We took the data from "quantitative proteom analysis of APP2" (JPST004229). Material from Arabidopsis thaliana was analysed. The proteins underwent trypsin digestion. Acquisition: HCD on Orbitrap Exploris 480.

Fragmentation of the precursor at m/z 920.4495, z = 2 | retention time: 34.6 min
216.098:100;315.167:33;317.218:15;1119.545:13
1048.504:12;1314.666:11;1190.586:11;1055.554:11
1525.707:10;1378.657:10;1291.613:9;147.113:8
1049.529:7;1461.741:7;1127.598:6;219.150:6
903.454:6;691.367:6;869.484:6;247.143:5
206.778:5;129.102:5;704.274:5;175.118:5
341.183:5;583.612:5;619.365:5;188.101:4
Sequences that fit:
1. SQVFSTAADNQM[Oxidation]QVGIK: 99%
Modifications: oxidation on M12 | Molecular formula: C77H126N22O28S | Precursor mass error: +0.6 ppm | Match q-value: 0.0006 | Residues whose order the peaks leave open: S1-Q2, D9-V14, G15-I16
Interpreted peaks: y1 at 147.11, y3 at 317.22, y9 at 1048.50, y10 at 1119.55, y11 at 1190.59, y12 at 1291.61, y13 at 1378.66, y14 at 1525.71, b2 at 216.10, b3 at 315.17, y1-H2O at 129.10, y8-CH4SO at 869.48, y10-CH4SO at 1055.55, y13-CH4SO at 1314.67, y14-CH4SO at 1461.74, a2 at 188.10, VF-CO internal at 219.15, VF internal at 247.14